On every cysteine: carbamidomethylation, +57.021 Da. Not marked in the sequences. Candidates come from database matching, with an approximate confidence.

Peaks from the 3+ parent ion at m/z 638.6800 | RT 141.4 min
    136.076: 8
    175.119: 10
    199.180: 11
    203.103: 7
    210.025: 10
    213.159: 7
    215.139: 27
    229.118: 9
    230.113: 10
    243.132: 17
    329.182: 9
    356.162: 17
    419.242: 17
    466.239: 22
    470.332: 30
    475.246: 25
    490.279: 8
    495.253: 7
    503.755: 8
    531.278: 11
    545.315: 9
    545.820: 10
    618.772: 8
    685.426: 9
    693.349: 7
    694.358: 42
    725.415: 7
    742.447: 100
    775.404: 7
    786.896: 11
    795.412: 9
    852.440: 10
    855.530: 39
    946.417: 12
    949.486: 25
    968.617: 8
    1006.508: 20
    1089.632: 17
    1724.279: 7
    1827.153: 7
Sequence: ELMVETGGELIGNTPLLK
Confidence: probable, 90%
Chemical formula: C84H144N20O28S
Matched intensity: 43%
Measured neutral mass: 1913.018 Da
Stretches of unproven order: E1-L2, M3-E9, N13-T14, P15-K18
Assignments:
215.139 → a2+
229.118 → internal VE
243.132 → b2+
356.162 → b3-H2O+
470.332 → y4+
685.426 → y6+
725.415 → y7-NH3+
742.447 → y7+
855.530 → y8+
946.417 → b9+
968.617 → y9+

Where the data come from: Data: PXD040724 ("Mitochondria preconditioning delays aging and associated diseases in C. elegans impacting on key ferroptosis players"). This sample is of Caenorhabditis elegans origin. Sample conditions: material: whole worms; extract: tryptic digest of worm lysate. Proteolytic enzyme: trypsin. The mass spectrometer used for acquisition was Q Exactive.